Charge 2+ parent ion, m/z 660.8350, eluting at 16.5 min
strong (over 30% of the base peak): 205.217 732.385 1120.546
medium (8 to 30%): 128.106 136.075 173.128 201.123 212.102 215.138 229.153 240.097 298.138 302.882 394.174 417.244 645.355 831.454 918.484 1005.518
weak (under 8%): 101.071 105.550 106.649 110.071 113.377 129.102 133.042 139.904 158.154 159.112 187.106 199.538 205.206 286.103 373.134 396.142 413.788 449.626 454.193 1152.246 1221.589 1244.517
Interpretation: VTDSSVSVQ(deam)LRE
How sure: 98%
PTMs: deamidation on Q9 | Elemental formula: C54H93N15O23 | Theoretical neutral mass: 1319.6569 Da | Precursor error: -1.1 ppm | Explained intensity: 38% | Cleavages seen: 8 of 11 | From protein: F-box only protein 50 (Nccrp1, G3X9C2) | Precursor neutral mass: 1319.655 Da | Residues whose order the peaks leave open: V8-Q9, L10-E12
Annotation:
| m/z | ion |
|---|---|
| 173.128 | a2 |
| 201.123 | b2 |
| 298.138 | b3-18 |
| 417.244 | y3 |
| 645.355 | y5 |
| 732.385 | y6 |
| 831.454 | y7 |
| 918.484 | y8 |
| 1005.518 | y9 |
| 1120.546 | y10 |
| 1221.589 | y11 |

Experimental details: Sample organism: Mus musculus. Experimental condition: treatment: anti-DBT antibody pull-down. Protease for the digest: trypsin. Instrument and fragmentation method: Q Exactive, HCD.